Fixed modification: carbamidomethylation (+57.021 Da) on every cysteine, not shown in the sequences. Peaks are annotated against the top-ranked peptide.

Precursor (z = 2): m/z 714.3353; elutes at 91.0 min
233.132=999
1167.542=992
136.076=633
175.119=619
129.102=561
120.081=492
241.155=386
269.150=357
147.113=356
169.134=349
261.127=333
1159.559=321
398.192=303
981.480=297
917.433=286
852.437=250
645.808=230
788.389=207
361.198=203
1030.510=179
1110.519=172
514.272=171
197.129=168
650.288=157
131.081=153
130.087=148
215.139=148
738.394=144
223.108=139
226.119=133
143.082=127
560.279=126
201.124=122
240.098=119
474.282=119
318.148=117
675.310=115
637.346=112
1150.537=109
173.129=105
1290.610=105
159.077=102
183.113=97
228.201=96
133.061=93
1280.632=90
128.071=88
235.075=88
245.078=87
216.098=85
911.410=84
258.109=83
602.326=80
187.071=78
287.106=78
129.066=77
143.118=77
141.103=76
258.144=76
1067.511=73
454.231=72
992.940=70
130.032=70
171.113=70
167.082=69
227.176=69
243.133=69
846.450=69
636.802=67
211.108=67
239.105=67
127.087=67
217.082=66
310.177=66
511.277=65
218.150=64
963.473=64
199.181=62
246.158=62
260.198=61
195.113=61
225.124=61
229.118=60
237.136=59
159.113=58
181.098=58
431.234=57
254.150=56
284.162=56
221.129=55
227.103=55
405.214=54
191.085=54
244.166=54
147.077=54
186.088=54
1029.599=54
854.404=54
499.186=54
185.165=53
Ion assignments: 136.076 = immonium Y | 175.119 = y1 | 197.129 = b2-CH4SO | 233.132 = a2 | 254.150 = b3-CH4SO | 261.127 = b2 | 318.148 = b3 | 361.198 = y2 | 474.282 = y3 | 637.346 = y4 | 738.394 = y5 | 852.437 = y6 | 963.473 = y7-H2O | 981.480 = y7 | 1110.519 = y8 | 1167.542 = y9 | 1280.632 = y10
Candidate sequences: {"M[Oxidation]LGEENTYLWR": "99%"}
Chemical formula: C63H94N16O20S; Precursor mass error: +0.7 ppm; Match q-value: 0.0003; Protein match: Solute carrier family 25 member 3 (SLC25A3, Q00325); Residues: 151-161; Protein's organism: Homo sapiens; Neutral mass: 1426.656 Da; Residues the ladder does not order: none

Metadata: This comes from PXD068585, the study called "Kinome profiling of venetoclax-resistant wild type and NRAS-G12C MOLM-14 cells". Organism: Homo sapiens. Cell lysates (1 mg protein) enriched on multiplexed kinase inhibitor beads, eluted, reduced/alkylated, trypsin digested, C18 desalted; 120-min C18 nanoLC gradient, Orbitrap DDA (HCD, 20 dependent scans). Sample conditions: strain: MOLM-14; material: cells; genotype: NRAS G12C; extract: multiplexed kinase inhibitor bead enrichment. enzyme=trypsin. Setup: Q Exactive HF, HCD.